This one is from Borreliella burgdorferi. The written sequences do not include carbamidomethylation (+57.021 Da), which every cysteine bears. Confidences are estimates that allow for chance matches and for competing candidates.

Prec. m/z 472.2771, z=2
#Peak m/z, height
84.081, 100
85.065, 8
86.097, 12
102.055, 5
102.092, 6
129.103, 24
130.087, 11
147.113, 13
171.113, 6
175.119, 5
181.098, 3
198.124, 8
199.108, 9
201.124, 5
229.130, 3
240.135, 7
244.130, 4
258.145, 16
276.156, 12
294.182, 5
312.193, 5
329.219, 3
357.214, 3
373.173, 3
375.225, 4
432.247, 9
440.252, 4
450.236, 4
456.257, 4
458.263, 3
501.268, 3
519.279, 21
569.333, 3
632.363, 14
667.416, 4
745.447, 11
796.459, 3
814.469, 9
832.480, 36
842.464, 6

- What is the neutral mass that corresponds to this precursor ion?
  942.540 Da, the result of (m/z minus 1.00728) times 2.

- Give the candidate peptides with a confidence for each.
  TPIKIN(+0.98)EK
Posterior probability: 85%
Alternatives: TPIIKN(+0.98)EK, 10%
Two adjacent residues could be the other way round.

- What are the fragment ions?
  84.08 [K-17 immonium], 86.10 [L/I immonium], 102.06 [E immonium], 129.10 [y1-18], 130.09 [y1-17], 147.11 [y1], 171.11 [a2], 181.10 [b2-18], 199.11 [b2], 258.15 [y2-18], 276.16 [y2], 294.18 [b3-18], 312.19 [b3], 357.21 [KIN(+0.98) internal], 373.17 [y3-18], 632.36 [y5], 745.45 [y6]

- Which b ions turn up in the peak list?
  b2 and b3.